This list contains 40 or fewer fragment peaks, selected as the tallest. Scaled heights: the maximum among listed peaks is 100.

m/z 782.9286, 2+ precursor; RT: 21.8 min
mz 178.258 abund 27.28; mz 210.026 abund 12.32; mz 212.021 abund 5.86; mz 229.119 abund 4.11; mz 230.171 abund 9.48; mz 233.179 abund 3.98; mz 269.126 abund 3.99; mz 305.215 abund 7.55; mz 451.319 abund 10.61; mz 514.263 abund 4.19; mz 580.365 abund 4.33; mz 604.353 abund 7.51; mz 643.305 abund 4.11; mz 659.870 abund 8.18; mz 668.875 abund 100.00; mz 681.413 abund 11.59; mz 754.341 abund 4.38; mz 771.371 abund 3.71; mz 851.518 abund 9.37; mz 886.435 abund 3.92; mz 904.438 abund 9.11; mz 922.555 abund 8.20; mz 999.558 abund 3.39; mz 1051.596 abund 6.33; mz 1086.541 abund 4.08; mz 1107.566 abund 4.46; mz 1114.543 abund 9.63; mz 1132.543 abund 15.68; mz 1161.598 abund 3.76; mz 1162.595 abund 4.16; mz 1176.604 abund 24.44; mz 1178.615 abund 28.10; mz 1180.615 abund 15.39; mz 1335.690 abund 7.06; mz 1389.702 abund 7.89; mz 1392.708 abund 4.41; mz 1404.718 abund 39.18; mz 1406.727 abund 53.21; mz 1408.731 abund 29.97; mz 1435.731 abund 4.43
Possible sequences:
1) LDEREAGITEK[TMTpro] | confident
Calculated mass: 1563.8429 Da; Mass error: -0.2 ppm; Matched intensity: 39%; Bonds covered: 9 of 10; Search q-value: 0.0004; Organism: Mus musculus
Annotation:
| m/z | ion |
|---|---|
| 229.119 | b2 |
| 305.215 | whole tag |
| 451.319 | y1 |
| 514.263 | b4 |
| 580.365 | y2 |
| 604.353 | y8++ |
| 643.305 | b5 |
| 659.870 | y9-H2O++ |
| 668.875 | y9++ |
| 681.413 | y3 |
| 754.341 | b7-NH3 |
| 771.371 | b7 |
| 851.518 | y5 |
| 922.555 | y6 |
| 1051.596 | y7 |
| 1086.541 | a10 |
| 1114.543 | b10 |

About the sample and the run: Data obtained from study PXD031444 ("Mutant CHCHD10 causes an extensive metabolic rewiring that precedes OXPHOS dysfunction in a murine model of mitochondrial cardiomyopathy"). Material from Mus musculus was analysed. Recorded for this sample: material: heart. Protein digestion was performed with trypsin. Spectra were recorded on Orbitrap Fusion Lumos using HCD fragmentation.